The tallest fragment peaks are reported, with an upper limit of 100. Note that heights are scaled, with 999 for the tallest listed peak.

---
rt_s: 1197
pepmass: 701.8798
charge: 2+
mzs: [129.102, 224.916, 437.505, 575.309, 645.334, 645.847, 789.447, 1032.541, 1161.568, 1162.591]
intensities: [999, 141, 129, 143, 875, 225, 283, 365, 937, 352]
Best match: IKENETLESALR, strong, 90%
PTMs: none | Molecular formula: C59H103N17O22 | Precursor error: -0.9 ppm | Explained intensity: 59% | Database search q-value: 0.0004 | Protein: Small ribosomal subunit protein bS21 (rpsU, A0A4P9CBJ1) | Protein's organism: Eubacterium maltosivorans | Neutral mass: 1401.745 Da | Order taken from the database: N4-E5, T6-L7, E8-R12
Peak labels:
575.309,y5
645.334,y11++
789.447,y7
1032.541,y9
1161.568,y10

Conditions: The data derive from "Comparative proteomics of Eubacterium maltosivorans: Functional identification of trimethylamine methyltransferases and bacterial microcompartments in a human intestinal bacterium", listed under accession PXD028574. The sample material stems from Eubacterium maltosivorans. The sample: material: cells; medium: basal medium with 2.5 g/L peptone and 2.5 g/L yeast extract; time: late exponential phase. Digested with trypsin. Data were collected with HCD fragmentation on Orbitrap Exploris 480.